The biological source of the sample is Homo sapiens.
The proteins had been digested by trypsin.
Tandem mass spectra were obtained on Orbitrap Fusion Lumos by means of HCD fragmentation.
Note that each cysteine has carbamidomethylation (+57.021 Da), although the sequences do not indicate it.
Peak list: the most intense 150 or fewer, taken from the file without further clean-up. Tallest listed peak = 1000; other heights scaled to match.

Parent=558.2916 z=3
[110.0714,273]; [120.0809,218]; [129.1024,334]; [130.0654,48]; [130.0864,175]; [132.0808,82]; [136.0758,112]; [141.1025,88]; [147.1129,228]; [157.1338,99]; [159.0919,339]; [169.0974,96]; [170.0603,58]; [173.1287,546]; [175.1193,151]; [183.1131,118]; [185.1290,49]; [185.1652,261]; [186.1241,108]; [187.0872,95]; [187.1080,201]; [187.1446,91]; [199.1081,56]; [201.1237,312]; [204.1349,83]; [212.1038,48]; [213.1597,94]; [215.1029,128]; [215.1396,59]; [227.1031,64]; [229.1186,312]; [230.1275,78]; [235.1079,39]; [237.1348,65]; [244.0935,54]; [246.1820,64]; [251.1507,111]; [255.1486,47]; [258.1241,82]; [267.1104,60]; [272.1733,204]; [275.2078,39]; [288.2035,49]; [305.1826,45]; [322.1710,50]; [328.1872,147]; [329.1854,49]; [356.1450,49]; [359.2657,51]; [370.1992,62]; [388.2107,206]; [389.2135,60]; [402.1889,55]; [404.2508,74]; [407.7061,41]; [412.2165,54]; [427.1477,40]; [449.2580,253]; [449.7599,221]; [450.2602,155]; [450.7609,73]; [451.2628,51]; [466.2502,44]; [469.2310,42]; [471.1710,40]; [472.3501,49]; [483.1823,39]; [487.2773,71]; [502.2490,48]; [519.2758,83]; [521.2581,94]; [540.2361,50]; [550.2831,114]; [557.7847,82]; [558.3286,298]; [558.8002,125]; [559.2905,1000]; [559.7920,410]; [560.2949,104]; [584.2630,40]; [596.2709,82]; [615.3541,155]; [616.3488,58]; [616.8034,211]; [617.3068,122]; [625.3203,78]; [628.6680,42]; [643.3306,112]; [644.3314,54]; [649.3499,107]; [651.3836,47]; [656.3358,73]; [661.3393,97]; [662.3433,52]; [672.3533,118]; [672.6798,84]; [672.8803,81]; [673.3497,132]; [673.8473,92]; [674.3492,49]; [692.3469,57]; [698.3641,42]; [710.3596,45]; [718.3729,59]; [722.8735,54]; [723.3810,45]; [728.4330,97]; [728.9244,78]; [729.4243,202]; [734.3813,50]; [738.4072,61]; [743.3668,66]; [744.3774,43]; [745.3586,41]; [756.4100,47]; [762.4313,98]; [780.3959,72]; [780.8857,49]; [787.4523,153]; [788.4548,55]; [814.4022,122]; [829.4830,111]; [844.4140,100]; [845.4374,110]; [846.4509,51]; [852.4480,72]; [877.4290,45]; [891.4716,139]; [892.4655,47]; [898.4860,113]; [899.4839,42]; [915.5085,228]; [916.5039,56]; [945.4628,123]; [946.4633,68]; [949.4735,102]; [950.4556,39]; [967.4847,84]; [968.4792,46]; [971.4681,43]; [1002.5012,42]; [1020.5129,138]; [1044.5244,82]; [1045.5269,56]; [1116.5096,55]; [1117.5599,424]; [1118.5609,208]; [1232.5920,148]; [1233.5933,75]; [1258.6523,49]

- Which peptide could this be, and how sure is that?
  {"IDVLDPEELKSESAK": "secure"}

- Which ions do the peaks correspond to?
  129.10 = y1-H2O, 130.09 = y1-NH3, 147.11 = y1, 201.12 = a2, 229.12 = b2, 305.18 = y3, 328.19 = b3, 356.15 = int. PEE, 469.23 = int. PEEL, 471.17 = int. DPEE, 502.25 = y9-NH3++, 521.26 = y5, 550.28 = y10-H2O++, 616.80 = y11++, 617.31 = y11++ iso1, 649.35 = y6, 673.35 = y12++, 673.85 = y12++ iso1, 674.35 = y12++ iso2, 722.87 = y13++, 723.38 = y13++ iso1, 762.43 = y7, 780.40 = y14++, 891.47 = y8, 1002.50 = y9-H2O, 1020.51 = y9, 1117.56 = y10, 1118.56 = y10 iso1, 1232.59 = y11, 1233.59 = y11 iso1

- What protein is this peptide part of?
  Protein PBDC1 (PBDC1, Q9BVG4), residues 84 to 98.

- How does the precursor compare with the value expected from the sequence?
  The expected m/z is 558.2928, making the error -2.2 ppm.

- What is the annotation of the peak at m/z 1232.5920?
  The ion at m/z 1232.5920 is y11, corresponding to the last 11 residues (DPEELKSESAK), charge 1+.